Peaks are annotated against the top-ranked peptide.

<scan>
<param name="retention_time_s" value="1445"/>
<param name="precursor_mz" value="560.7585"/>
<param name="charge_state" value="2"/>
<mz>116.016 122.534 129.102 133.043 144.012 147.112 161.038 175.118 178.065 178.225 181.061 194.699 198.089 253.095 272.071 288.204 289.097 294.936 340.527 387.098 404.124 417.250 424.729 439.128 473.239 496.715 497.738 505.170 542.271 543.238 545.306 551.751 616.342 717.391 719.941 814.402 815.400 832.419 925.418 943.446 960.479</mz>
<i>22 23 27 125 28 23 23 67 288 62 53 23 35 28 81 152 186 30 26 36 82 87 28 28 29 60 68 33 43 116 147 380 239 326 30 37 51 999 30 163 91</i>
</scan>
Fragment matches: 133.043 (a1) | 175.118 (y1) | 272.071 (b2-NH3) | 288.204 (y2) | 289.097 (b2) | 387.098 (b3-NH3) | 404.124 (b3) | 417.250 (y3) | 505.170 (b4) | 545.306 (y4) | 551.751 (p-H2O^2) | 616.342 (y5) | 717.391 (y6) | 814.402 (y7-H2O) | 815.400 (y7-NH3) | 832.419 (y7) | 943.446 (y8-NH3) | 960.479 (y8)
Ranking:
  C[Carbamidomethyl]QDTAQELR (99%)
Theoretical neutral mass: 1119.4979 Da | Error: +4.1 ppm | Matched intensity: 75% | Bond coverage: 8 of 8 | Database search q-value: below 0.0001 | Residues whose order the peaks leave open: none

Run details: The digestion used trypsin. Which instrument and fragmentation? Orbitrap Fusion Lumos and HCD.